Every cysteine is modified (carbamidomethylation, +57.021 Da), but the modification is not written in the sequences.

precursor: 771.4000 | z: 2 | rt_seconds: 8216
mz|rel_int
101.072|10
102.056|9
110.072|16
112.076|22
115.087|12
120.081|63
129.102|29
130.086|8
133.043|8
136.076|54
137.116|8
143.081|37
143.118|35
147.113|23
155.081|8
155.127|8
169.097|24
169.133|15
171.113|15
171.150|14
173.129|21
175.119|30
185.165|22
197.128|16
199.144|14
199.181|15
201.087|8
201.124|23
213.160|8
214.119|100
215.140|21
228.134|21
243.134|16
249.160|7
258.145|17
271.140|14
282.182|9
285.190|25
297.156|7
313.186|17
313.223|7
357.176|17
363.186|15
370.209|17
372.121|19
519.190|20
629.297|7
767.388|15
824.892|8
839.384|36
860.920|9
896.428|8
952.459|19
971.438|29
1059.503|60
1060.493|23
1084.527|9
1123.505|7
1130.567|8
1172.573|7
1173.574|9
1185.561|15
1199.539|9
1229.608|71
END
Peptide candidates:
1. AAAVGIYEQYLSEK (0.99)
Formula: C70H108N16O23
Theoretical neutral mass: 1540.7773 Da
Error: +5.3 ppm
Cleavages seen: 9 of 13
Precursor neutral mass: 1540.785 Da
Residues the ladder does not order: Q9-L11, S12-E13
Labelled peaks:
imm(Q) 101.072
imm(E) 102.056
a2 115.087
y1-H2O 129.102
y1-NH3 130.086
imm(Y) 136.076
b2 143.081
y1 147.113
b3 214.119
internal-AVG 228.134
y2-H2O 258.145
a4 285.190
b4 313.186
y3 363.186
b5 370.209
y6 767.388
y7 896.428
y8 1059.503
y9 1172.573
y9 iso1 1173.574
y10 1229.608

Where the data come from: The sample under study is from Homo sapiens. Experimental condition: material: formalin-fixed paraffin-embedded tumor tissue; clinical group: diffuse large B-cell lymphoma; mixed: patient tumor and super-SILAC cell line standard; extract: tryptic peptides, strong anion exchange fractionation. Protease: trypsin. Fragmentation = HCD.